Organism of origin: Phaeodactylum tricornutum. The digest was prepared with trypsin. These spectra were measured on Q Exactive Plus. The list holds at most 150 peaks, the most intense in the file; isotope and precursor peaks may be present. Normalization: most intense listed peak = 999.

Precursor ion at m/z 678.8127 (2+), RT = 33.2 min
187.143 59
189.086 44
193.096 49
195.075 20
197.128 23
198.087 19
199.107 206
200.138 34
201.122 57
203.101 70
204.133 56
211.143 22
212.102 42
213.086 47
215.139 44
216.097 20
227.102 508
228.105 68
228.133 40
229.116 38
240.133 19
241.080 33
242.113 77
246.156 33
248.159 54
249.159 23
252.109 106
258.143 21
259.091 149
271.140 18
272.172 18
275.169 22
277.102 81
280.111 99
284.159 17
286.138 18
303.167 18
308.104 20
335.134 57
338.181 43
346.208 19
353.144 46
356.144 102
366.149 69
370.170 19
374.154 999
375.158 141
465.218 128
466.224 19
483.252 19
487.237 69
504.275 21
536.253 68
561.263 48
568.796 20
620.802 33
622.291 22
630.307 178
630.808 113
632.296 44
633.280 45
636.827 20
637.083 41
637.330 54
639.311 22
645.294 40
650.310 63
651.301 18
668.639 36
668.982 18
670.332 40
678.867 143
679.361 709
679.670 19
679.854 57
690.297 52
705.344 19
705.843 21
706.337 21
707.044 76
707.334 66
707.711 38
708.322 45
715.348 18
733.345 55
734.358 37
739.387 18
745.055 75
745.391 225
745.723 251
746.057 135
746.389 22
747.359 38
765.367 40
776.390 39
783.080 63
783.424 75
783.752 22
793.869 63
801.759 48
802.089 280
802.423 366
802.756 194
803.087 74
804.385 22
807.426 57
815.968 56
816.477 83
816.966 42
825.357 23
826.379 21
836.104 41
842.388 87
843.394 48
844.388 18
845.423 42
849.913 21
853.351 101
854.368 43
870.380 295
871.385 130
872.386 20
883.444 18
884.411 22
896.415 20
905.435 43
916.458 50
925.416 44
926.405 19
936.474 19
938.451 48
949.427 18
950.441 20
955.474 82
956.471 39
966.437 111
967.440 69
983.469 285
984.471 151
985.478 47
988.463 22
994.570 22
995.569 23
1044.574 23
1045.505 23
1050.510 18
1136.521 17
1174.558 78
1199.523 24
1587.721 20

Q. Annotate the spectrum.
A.
374.154 y3
870.380 b8
983.469 b9
984.471 b9 iso1
259.091 y2-H2O
375.158 y3 iso1
871.385 b8 iso1
465.218 b4
966.437 b9-NH3
252.109 b2
356.144 y3-H2O
853.351 b8-NH3
842.388 a8
955.474 a9
277.102 y2
967.440 b9-NH3 iso1
366.149 b3
487.237 y4
536.253 b5
707.334 y6
335.134 int(NGY)
690.297 b7-NH3
843.394 a8 iso1
985.478 b9 iso2
633.280 b6-NH3
632.296 b6-H2O
956.471 a9 iso1
872.386 b8 iso2
466.224 b4 iso1

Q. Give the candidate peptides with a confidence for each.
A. NHNVANGYLPEE
Estimated probability: 99%

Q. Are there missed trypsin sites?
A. Missed sites: 0.

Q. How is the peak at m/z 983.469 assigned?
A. The ion b9 accounts for m/z 983.469: the first 9 residues (NHNVANGYL), charge 1+.